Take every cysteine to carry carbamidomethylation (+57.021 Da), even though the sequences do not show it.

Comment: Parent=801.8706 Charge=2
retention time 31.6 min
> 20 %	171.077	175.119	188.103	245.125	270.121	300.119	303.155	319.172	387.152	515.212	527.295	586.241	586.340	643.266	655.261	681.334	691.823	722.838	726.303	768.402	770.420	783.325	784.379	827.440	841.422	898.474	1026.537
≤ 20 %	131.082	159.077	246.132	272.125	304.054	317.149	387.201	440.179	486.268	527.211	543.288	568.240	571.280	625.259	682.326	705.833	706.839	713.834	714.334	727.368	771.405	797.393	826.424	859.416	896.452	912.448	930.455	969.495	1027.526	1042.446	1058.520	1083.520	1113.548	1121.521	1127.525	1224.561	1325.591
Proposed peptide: GTP(+15.99)GESGAAGP(+15.99)SGP(+15.99)IGSR
Posterior probability: 40%
Next best: other (prob. 60%)
Precursor neutral mass: 1601.727 Da
Annotated peaks:
a_2: 131.082
b_2: 159.077
y_1: 175.119
y_2-NH3: 245.125
b_3: 272.125
int P(+15.99)GE: 300.119
y_3: 319.172
int P(+15.99)GES: 387.152
b_5-H2O: 440.179
int P(+15.99)GESGA: 515.212
b_6-H2O: 527.211
y_5-H2O: 527.295
b_8-H2O: 655.261
y_16-H2O^2+: 713.834
y_16-NH3^2+: 714.334
y_16^2+: 722.838
b_9-H2O: 726.303
b_10-H2O: 783.325
y_9-H2O: 841.422
y_9: 859.416
y_10-H2O: 912.448
y_10: 930.455
y_12: 1058.520
y_13-H2O: 1127.525

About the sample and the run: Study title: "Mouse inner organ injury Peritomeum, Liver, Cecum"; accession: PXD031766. The sample was prepared from Mus musculus. Sample details: strain: C57BL/6J; genotype: wild type; material: peritoneum; site: original labeled patch; treatment: surface matrix labeling with NHS-biotin and distant injury; time: 24 hours post injury; extract: streptavidin pulldown of biotin-labeled matrix. Proteins were digested with trypsin. Which instrument and fragmentation? Q Exactive HF and HCD.